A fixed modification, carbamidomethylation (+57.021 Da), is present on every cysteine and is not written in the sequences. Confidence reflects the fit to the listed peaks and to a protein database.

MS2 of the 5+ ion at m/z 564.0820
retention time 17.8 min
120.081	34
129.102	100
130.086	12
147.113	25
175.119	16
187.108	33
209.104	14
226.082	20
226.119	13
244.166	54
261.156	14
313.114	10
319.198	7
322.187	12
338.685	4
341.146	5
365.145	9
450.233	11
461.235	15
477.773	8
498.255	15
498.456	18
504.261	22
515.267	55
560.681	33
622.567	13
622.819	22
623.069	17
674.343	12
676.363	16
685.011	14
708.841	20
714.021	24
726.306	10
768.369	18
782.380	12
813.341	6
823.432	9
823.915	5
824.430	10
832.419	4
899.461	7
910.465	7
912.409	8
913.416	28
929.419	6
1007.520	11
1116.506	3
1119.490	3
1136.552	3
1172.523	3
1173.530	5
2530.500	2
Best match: QNSPAGNKENIKPNETSPSFSKAENK, probable
Elemental formula: C118H190N36O44 | Monoisotopic mass: 2815.3737 Da | Precursor error: -0.0 ppm | Explained intensity: 47% | Bond coverage: 10 of 25 | From protein: Ataxin-2 (ATXN2, Q99700) | Residues: 756-781 | Taxon: Homo sapiens | Observed mass: 2815.374 Da | Order taken from the database: Q1-I11, P13-N14, E15-S17, S21-K22, A23-E24
Identified fragments:
120.081	imm F
129.102	y1-H2O+
130.086	y1-NH3+
147.113	y1+
226.082	b2-NH3+
226.119	internal PAG
261.156	y2+
313.114	b3-NH3+
338.685	y6++
341.146	internal PNE
450.233	internal SFSK
461.235	y4+
498.255	b14+++
504.261	y9++
560.681	prec-NH3^5
676.363	y6+
768.369	y14++
823.432	y7+
832.419	y15++
910.465	y8+
1007.520	y9+

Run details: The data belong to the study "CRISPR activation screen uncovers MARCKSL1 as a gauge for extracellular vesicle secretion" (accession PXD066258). The sample was sourced from Homo sapiens. Enzymatic digestion was performed using trypsin. The data were collected using HCD fragmentation.